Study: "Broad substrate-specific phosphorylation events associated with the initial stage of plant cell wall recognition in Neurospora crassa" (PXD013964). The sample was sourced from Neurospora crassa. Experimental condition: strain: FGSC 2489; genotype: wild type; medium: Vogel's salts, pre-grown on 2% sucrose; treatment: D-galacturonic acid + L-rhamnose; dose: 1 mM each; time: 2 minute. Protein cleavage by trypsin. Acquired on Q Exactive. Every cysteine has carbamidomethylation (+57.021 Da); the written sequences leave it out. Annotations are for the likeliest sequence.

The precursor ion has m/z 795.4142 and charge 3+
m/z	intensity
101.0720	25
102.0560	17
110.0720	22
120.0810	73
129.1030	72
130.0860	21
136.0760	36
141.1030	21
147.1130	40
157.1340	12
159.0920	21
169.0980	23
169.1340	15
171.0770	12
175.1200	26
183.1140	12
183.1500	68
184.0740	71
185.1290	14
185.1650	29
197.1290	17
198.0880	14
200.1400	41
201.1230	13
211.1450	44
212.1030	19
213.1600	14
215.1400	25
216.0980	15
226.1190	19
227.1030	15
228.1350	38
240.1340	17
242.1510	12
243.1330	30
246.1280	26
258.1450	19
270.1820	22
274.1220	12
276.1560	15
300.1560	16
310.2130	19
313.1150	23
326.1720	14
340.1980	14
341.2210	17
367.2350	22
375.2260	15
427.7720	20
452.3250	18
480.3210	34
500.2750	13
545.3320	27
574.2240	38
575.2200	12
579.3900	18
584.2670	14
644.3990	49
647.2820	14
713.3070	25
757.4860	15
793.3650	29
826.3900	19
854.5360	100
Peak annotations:
| m/z | ion |
|---|---|
| 101.0720 | a1 |
| 102.0560 | immonium E |
| 120.0810 | immonium F |
| 129.1030 | y1-H2O |
| 130.0860 | y1-NH3 |
| 147.1130 | y1 |
| 198.0880 | b2-H2O |
| 216.0980 | b2 |
| 258.1450 | y2-H2O |
| 270.1820 | internal-IVG |
| 276.1560 | y2 |
| 310.2130 | internal-PIV |
| 313.1150 | b3-NH3 |
| 340.1980 | internal-PNK |
| 367.2350 | internal-PIVG |
| 375.2260 | y3 |
| 427.7720 | y8++ |
| 480.3210 | internal-PIVGL |
| 545.3320 | y5 |
| 574.2240 | b5-H2O |
| 579.3900 | internal-PIVGLV |
| 584.2670 | internal-PNKED |
| 644.3990 | y6 |
| 713.3070 | internal-PNKEDE |
| 757.4860 | y7 |
| 854.5360 | y8 |
Matches: {"QSNFDPNKEDELLPIVGLVEK": 0.90}
Chemical formula: C106H170N26O36; Precursor error: -2.7 ppm; Intensity explained: 47%; Cleavages seen: 8 of 20; Protein's organism: Neurospora crassa; Order not fixed by the main ion series: Q1-S2, N3-L13, G17-L18